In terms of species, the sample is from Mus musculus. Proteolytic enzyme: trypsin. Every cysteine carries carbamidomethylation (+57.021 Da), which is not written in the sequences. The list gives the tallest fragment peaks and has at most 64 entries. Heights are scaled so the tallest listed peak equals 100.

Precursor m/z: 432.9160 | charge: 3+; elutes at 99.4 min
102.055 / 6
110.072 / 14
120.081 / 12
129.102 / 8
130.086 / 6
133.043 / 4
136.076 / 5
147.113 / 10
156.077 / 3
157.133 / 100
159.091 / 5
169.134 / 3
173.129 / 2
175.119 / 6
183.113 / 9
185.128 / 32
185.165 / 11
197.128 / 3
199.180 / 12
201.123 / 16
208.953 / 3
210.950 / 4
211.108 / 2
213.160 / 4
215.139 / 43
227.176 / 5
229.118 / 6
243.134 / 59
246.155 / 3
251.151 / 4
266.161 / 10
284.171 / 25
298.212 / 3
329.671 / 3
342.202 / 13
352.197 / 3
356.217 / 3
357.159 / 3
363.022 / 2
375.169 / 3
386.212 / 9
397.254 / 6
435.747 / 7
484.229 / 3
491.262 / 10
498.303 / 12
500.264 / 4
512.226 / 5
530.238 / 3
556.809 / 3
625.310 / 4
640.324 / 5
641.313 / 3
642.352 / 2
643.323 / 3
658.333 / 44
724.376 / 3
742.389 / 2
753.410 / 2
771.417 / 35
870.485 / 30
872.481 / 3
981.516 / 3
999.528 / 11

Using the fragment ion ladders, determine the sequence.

The precursor at m/z 432.9160, charge 3+, has a neutral mass of 1295.726 Da.

y ladder as read from the C-terminus, with water plus a proton (19.018) as the base:
y1 147.113: +128.095 = K
y2 284.171: +137.058 = H
y3 397.254: +113.083 = L/I
y4 498.303: +101.049 = T
y5 658.333: +160.030 = C(+57.02)
y6 771.417: +113.084 = L/I
y7 870.485: +99.068 = V
y8 999.528: +129.043 = E
Between the last y ion and the whole peptide (MH+): 297.21 = unidentified residues

For the b series, read from the N-terminus and start from a proton (1.007):
b2 185.128: +184.121 = possibly A + L/I
b3 298.212: +113.084 = L/I

From these steps alone: <184.121>LEVLCTLHK. Mass does not tell L from I, so L stands for either.

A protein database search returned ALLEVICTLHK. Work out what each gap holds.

The gap of 184.121 is AL, calculated 184.121.
Its calculated mass is 1295.727 Da, and the precursor gives 1295.726.

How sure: near certain
Assignments:
immonium E	102.055
immonium H	110.072
y(1)-H2O	129.102
y(1)-NH3	130.086
immonium C(cam)	133.043
y(1)	147.113
a(2)	157.133
b(2)	185.128
int VI-CO	185.165
int TL-H2O	197.128
int LL-CO	199.180
int EV-CO	201.123
int EV-H2O	211.108
int VI	213.160
int TL	215.139
int LL	227.176
int EV	229.118
int LE	243.134
int LH	251.151
y(2)-H2O	266.161
y(2)	284.171
b(3)	298.212
y(5)^2+	329.671
int LEV	342.202
int TLH	352.197
int LLE	356.217
int ICT-H2O	357.159
int ICT	375.169
y(6)^2+	386.212
y(3)	397.254
y(7)^2+	435.747
y(8)-H2O^2+	491.262
y(4)	498.303
y(8)^2+	500.264
int CTLH	512.226
y(9)^2+	556.809
y(5)-H2O	640.324
y(5)-NH3	641.313
y(5)	658.333
y(6)-H2O	753.410
y(6)	771.417
y(7)	870.485
y(8)-H2O	981.516
y(8)	999.528